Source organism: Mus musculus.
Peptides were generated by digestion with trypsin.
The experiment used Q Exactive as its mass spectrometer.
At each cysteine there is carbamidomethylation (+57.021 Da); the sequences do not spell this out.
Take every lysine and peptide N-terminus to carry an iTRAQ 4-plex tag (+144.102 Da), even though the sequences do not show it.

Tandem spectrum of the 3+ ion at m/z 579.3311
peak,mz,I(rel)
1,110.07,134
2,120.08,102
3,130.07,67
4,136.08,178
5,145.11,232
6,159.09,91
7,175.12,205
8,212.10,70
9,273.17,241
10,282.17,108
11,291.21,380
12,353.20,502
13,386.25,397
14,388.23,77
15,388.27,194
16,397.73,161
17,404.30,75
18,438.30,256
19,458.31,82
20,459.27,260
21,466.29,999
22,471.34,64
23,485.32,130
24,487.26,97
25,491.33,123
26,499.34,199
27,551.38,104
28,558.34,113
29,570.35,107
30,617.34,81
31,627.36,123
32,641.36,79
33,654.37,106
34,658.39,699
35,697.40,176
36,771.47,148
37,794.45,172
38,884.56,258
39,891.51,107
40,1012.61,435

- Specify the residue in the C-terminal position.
  Arginine, R.

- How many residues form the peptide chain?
  A total of 16 residues.

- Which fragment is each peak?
  175.12	y1 +R
487.26	y4 +PSQ
697.40	y6 +PL
794.45	y7 +P
397.73	y7 2+
891.51	y8 +P
388.23	b3 +ATA
459.27	b4 +A
558.34	b5 +V
627.36	b6-H2O
145.11	tag ion

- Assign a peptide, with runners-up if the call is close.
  {"ATAAVSLSPPPLPSQR": 0.99}

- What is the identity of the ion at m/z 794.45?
  That peak, m/z 794.45, is y7: the last 7 residues (PPLPSQR), charge 1+.

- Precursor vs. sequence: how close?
  Taking 579.3323 as the calculated m/z, the error equals -2.0 ppm.

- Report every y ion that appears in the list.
  y1, y4, y6, y7 and y8.

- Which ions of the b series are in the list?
  b3, b4 and b5.